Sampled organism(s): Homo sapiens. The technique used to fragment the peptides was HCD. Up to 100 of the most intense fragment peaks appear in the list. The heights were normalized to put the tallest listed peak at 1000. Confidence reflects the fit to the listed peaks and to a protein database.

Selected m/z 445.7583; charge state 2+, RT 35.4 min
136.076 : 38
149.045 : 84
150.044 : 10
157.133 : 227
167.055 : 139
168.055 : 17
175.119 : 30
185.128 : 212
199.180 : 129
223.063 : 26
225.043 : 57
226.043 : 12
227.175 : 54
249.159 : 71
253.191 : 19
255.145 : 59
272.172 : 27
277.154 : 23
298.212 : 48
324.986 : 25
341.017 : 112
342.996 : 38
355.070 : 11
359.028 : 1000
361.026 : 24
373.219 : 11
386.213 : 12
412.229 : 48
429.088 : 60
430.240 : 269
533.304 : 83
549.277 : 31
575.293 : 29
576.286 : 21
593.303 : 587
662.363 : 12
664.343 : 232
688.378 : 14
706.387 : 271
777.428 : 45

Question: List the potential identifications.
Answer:
  ALIYGTPR, probability 99%

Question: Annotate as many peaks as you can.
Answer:
m/z 136.08: imm. Y
m/z 157.13: a(2)
m/z 175.12: y(1)
m/z 185.13: b(2)
m/z 199.18: internal LI-CO
m/z 227.18: internal LI
m/z 249.16: internal IY-CO
m/z 255.15: y(2)-NH3
m/z 272.17: y(2)
m/z 277.15: internal IY
m/z 298.21: b(3)
m/z 373.22: y(3)
m/z 412.23: y(4)-H2O
m/z 430.24: y(4)
m/z 575.29: y(5)-H2O
m/z 593.30: y(5)
m/z 688.38: y(6)-H2O
m/z 706.39: y(6)

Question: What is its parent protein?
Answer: cAMP-dependent protein kinase type I-beta regulatory subunit (PRKAR1B, P31321), residues 204 to 211; it is shared, with other genes numbering 1.

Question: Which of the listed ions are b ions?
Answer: b2 and b3.

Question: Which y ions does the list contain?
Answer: y1, y2, y3, y4, y5 and y6.